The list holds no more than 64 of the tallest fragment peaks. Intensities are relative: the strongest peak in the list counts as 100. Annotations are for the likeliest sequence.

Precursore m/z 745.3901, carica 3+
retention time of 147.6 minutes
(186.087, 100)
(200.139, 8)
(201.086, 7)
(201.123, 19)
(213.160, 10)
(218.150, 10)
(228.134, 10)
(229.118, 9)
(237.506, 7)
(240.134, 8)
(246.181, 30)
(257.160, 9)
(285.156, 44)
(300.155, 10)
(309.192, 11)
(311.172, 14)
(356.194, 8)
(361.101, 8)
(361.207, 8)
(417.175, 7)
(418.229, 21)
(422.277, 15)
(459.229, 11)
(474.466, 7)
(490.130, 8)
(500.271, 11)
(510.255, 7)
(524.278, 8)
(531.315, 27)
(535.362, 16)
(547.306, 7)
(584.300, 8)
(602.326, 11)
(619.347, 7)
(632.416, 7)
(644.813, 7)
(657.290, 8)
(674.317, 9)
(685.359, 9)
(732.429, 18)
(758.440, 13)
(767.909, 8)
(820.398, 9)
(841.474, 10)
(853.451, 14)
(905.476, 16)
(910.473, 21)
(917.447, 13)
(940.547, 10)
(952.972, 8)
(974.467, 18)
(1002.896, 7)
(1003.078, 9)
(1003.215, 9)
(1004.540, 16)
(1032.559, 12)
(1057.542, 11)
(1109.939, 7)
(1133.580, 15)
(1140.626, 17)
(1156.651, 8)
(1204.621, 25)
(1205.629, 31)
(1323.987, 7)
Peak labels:
| m/z | ion |
|---|---|
| 602.33 | y5 |
| 820.40 | y7 +AM[Oxidation] |
| 917.45 | y8 +P |
| 459.23 | y8^2+ |
| 974.47 | y9 +G |
| 619.35 | b5 |
| 732.43 | b6 +I |
| 685.36 | y6-64 |
| 853.45 | y8-64 |
| 910.47 | y9-64 |
| 1057.54 | y10-64 |
Suggested sequence: YDKVLIPGVGAFGPAM[Oxidation]EALNR
Conf.: strong
Mods: oxidation on M16
Molecular formula: C101H160N26O29S
Matched intensity: 16%
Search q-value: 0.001
Observed mass: 2233.148 Da
Looks chimeric with: ANVAEVM[Oxidation]NIIGDVK/2 at m/z 744.89, with b2 186.09, y2 246.18, b3 285.16, b4 356.19, y3 361.21, y4 418.23, y5 531.32, b6 584.30, y7 758.44, y8 905.48, y9 1004.54, y10 1133.58, y11 1204.62

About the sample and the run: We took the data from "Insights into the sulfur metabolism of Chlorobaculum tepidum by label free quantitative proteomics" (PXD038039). Source organism: Chlorobaculum tepidum TLS. Sample details: material: whole cell lysate; time: 40 hours post incubation. The protein sample was treated with trypsin for digestion. Fragmentation mode: HCD.